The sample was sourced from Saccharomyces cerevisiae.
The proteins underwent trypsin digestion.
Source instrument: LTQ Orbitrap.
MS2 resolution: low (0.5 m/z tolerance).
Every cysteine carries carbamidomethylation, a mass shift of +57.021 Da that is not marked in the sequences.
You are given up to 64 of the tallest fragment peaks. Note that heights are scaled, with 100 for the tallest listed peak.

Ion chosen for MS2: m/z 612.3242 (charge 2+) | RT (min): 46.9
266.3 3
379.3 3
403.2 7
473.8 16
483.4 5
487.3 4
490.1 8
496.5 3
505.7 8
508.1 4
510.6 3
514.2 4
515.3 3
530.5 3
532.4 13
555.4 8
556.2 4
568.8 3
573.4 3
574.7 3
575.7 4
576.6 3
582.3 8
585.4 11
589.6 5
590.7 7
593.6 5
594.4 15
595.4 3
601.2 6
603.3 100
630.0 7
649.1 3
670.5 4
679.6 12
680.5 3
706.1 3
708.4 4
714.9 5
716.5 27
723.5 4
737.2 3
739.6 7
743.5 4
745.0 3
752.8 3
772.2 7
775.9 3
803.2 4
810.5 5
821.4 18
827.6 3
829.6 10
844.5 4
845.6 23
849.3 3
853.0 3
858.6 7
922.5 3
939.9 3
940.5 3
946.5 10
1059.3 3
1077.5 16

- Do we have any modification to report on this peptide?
  Yes, it bears a heavy SILAC label on K11.

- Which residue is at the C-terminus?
  Lysine (K)

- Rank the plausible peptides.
  GGYTEIAELHK(+6.02) 0.99

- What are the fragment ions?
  [(403.2, "y3 +LHK(+6.02)"), (532.4, "y4 +E"), (716.5, "y6 +IA"), (845.6, "y7 +E"), (946.5, "y8 +T"), (473.8, "y8++"), (379.3, "b4"), (821.4, "b8"), (585.4, "y5-H2O"), (827.6, "y7-H2O"), (490.1, "b5-H2O")]

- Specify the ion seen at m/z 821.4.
  m/z 821.4 represents b8, namely the first 8 residues (GGYTEIAE), charge 1+.

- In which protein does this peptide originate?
  Monothiol glutaredoxin-7 (GRX7, P38068), residues 166 to 176.

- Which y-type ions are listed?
  y3, y4, y6, y7 and y8.